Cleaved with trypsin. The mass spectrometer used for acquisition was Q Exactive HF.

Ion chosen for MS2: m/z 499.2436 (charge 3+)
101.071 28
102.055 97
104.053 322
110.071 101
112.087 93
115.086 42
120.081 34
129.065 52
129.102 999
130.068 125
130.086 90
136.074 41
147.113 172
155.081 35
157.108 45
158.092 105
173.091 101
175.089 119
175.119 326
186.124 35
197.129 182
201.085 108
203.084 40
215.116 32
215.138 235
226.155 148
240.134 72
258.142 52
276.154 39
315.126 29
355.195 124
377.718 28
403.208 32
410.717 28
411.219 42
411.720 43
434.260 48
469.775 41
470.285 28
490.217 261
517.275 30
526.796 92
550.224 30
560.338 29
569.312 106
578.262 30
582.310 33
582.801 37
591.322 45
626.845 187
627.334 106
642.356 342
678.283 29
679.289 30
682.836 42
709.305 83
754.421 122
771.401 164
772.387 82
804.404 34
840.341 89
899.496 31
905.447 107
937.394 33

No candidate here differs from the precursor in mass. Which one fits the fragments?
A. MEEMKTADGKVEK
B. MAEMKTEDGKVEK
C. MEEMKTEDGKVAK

Choose B, MAEMKTEDGKVEK. Totals of matched b and y ions: 4 for A, 9 for B and 2 for C.

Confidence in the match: firm
What each peak is:
- y1, 147.113
- y2, 276.154
- y5, 560.338
- y7, 804.404
- y8, 905.447
- y9++, 517.275
- y10++, 582.801
- y12++, 682.836
- b2, 203.084
- y1-H2O, 129.102
- y1-NH3, 130.086
- y2-H2O, 258.142
- y2-NH3++, 130.068
- a2, 175.089
- Imm-E, 102.055
- Imm-M, 104.053